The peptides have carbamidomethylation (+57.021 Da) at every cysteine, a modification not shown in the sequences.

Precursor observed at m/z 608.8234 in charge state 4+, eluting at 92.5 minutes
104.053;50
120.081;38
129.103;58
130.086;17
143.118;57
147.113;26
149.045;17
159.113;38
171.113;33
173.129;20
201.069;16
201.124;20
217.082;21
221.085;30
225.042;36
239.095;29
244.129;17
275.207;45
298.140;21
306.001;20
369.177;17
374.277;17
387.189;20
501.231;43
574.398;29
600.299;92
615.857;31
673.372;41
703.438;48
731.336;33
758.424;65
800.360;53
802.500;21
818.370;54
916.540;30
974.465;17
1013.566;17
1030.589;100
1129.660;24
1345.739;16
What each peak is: y1+ +K (147.113); y2+ +K (275.207); y3+ +V (374.277); y5+ +SL (574.398); y6+ +E (703.438); y7+ +V (802.500); y8+ +N (916.540); y9+ +N (1030.589); y10+ +V (1129.660); y11++ +T (615.857); y12+ +D (1345.739); y12++ (673.372); y14++ +GL (758.424); b4+ (501.231); b5+ +V (600.299); b6+ +M (731.336); b7+ +S (818.370); b9+ +VG (974.465); y1-H2O+ (129.103); y1-NH3+ (130.086); y9-NH3+ (1013.566); b7-H2O+ (800.360); int(GL-CO) (143.118); int(GL) (171.113); int(TV-CO) (173.129); int(TV) (201.124); int(DT) (217.082); int(SVG) (244.129); int(GLDT) (387.189); immonium M (104.053)
Peptide: KENEVMSVGLDTVNNVESLVKK (secure, 99%)
PTMs: none
Elemental formula: C103H178N28O37S
Calculated monoisotopic mass: 2431.2628 Da
Error: +0.7 ppm
Share of listed intensity explained: 81%
Measured neutral mass: 2431.264 Da

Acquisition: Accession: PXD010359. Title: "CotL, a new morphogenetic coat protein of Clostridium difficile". Material from Clostridioides difficile 630 was analysed. Sample conditions: strain: 630; material: spores; extract: total spore proteins, urea 8 M. The proteins underwent trypsin digestion. Instrument = Q Exactive HF; fragmentation = HCD.